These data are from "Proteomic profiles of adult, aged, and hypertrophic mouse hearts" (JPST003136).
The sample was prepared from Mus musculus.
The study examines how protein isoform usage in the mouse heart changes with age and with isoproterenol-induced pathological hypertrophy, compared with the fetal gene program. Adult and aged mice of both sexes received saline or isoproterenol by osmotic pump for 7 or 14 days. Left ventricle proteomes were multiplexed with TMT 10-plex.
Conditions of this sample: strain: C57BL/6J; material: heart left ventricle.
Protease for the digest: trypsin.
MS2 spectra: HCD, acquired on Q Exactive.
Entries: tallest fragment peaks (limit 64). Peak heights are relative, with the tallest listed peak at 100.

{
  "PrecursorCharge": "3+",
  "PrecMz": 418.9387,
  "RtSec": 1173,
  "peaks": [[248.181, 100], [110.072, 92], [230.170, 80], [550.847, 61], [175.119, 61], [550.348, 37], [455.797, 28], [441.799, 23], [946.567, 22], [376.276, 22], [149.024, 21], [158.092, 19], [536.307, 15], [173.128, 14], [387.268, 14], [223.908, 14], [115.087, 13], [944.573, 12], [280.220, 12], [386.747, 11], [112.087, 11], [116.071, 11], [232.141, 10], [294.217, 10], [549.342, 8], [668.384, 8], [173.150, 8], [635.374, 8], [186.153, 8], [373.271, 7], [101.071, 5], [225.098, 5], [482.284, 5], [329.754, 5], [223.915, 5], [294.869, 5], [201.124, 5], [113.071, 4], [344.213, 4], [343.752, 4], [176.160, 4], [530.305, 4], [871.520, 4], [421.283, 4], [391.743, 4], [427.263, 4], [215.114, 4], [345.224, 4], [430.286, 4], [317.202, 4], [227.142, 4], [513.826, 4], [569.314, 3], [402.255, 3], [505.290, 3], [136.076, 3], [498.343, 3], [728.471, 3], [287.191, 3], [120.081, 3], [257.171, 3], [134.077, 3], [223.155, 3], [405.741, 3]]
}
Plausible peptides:
  (tmt)-K(tmt)VSHIGR - secure, 99%
Chemical formula: C50[13C]8H101N15[15N]2O13; Calculated mass: 1253.7974 Da; Error: -2.5 ppm; Backbone bonds with an ion: 6 of 6; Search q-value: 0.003; Source protein: Myosin-binding protein C, cardiac-type (Mybpc3, O70468); Location: 587-593; Neutral mass: 1253.794 Da
What each peak is: 110.072 (imm. H) | 112.087 (imm. R-17) | 158.092 (y1-17) | 175.119 (y1) | 215.114 (y2-17) | 230.170 (intact tag) | 232.141 (y2) | 294.217 (b1^2+) | 343.752 (b2^2+) | 345.224 (y3) | 387.268 (b3^2+) | 455.797 (b4^2+) | 482.284 (y4) | 569.314 (y5) | 668.384 (y6)